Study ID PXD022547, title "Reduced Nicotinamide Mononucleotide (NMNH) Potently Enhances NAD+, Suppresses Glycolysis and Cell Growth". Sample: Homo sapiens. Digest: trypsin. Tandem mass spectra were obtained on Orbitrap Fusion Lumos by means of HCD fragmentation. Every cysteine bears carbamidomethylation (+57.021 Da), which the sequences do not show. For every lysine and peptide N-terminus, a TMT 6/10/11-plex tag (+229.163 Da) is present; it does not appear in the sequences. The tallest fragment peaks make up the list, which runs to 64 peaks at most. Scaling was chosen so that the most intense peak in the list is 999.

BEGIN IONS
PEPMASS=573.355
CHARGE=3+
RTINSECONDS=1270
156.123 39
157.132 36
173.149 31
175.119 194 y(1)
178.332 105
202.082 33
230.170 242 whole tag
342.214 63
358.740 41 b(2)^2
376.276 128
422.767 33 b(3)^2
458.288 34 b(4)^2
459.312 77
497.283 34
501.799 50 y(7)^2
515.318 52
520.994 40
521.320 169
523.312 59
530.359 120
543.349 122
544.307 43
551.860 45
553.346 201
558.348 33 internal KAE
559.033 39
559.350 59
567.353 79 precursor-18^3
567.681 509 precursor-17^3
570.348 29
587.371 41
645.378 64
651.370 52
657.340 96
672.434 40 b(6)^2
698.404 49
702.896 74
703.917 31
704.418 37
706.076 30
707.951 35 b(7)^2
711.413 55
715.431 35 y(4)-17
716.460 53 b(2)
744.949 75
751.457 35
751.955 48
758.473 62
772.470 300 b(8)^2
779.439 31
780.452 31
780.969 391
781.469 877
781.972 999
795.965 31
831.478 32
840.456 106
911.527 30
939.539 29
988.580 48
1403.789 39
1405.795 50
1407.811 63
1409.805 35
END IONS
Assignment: KEQAAKAER
Reliability: secure, 99%
Mods: only the fixed ones | Formula: C66[13C]12H135N18[15N]3O21 | Intensity explained: 25% | Protein's organism: Homo sapiens | Observed mass: 1717.043 Da